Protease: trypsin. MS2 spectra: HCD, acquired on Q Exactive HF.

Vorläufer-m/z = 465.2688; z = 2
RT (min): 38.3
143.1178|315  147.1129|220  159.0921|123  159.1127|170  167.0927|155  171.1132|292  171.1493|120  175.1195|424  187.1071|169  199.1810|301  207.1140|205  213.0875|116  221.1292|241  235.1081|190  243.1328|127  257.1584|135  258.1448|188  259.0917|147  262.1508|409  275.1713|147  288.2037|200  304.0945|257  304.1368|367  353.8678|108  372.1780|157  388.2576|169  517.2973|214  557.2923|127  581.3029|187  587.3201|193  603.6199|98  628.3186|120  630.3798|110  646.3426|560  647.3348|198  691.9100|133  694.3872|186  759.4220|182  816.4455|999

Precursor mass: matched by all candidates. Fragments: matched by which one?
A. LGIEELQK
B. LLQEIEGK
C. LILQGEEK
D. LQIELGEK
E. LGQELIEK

Choice A (LGIEELQK). How many b and y ions match? 8 for A, 2 for B, 2 for C, 2 for D and 4 for E.

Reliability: 99%
Ion assignments: a2 143.12 | y1 147.11 | b2 171.11 | y2-H2O 257.16 | y2-NH3 258.14 | y2 275.17 | IEE internal 372.18 | y3 388.26 | y4 517.30 | y5 646.34 | y6 759.42 | y7 816.45